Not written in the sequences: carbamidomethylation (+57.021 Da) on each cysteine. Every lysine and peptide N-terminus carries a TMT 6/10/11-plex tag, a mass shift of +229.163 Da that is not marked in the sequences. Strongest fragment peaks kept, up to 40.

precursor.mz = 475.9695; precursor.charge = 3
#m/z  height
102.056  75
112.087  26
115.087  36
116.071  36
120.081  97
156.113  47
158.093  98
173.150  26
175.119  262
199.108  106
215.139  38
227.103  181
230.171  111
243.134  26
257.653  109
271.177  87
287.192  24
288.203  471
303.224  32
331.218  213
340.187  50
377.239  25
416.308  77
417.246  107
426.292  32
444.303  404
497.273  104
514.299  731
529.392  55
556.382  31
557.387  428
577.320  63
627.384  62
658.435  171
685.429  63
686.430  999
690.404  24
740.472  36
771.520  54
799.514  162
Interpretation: TLLELIPELR
Assignment confidence: 0.99
Could also be: none
Bonds covered: 9 of 9
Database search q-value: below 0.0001
Protein match: Leucine-rich PPR motif-containing protein, mitochondrial (Lrpprc, Q6PB66)
Protein positions: 1304-1313
Organism: Mus musculus
Order taken from the database: none
Peak annotations:
* 686.430 = b_4
* 514.299 = y_4
* 288.203 = y_2
* 557.387 = b_3
* 444.303 = b_2
* 175.119 = y_1
* 331.218 = b_1
* 227.103 = PE internal
* 658.435 = a_4
* 799.514 = b_5
* 230.171 = whole tag
* 257.653 = y_4++
* 417.246 = y_3
* 199.108 = PE-CO internal
* 497.273 = y_4-NH3
* 158.093 = y_1-NH3
* 271.177 = y_2-NH3
* 416.308 = a_2
* 102.056 = imm E
* 627.384 = y_5
* 529.392 = a_3
* 771.520 = a_5
* 340.187 = IPE internal
* 215.139 = LE-CO internal
* 740.472 = y_6
* 303.224 = a_1
* 426.292 = b_2-H2O
* 112.087 = imm R-NH3
* 243.134 = LE internal

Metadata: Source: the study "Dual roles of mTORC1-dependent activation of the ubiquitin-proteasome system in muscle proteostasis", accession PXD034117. Sample species: Mus musculus. Sample conditions: material: skeletal muscle. Digested with trypsin. Instrument: Q Exactive HF.